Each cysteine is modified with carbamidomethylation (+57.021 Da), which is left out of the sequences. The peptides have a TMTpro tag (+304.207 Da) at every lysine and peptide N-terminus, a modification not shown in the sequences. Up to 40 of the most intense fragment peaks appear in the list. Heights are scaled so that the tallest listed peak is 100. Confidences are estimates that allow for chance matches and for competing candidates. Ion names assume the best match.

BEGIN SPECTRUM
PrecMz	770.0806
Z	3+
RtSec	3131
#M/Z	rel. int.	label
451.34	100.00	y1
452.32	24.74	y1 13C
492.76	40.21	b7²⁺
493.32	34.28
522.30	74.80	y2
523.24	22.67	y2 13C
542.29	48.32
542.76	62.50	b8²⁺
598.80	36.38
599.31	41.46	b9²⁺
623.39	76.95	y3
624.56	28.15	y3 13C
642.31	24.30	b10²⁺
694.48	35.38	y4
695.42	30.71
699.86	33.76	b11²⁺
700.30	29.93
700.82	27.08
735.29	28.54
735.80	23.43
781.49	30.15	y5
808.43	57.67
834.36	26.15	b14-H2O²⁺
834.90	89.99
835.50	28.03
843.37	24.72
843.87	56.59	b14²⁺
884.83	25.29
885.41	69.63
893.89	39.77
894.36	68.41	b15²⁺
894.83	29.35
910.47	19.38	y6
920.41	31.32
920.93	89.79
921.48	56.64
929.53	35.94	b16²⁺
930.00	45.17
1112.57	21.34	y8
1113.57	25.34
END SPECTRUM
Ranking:
1. EVGAHDAVLSDESATAK 0.99
Molecular formula: C86[13C]14H164N22[15N]4O35 | Intensity explained: 49% | Observed mass: 2307.220 Da | Residues whose order the peaks leave open: E1-A7

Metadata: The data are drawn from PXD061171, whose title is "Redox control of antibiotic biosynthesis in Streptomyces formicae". Species of origin: Streptomyces formicae. Sample details: material: whole-cell biomass; medium: SFM agar; time: 5 days growth. Proteolysis was carried out with trypsin. Fragmentation by CID; spectra measured on Orbitrap Eclipse. Low-resolution MS/MS; allow 0.5 m/z on fragment masses.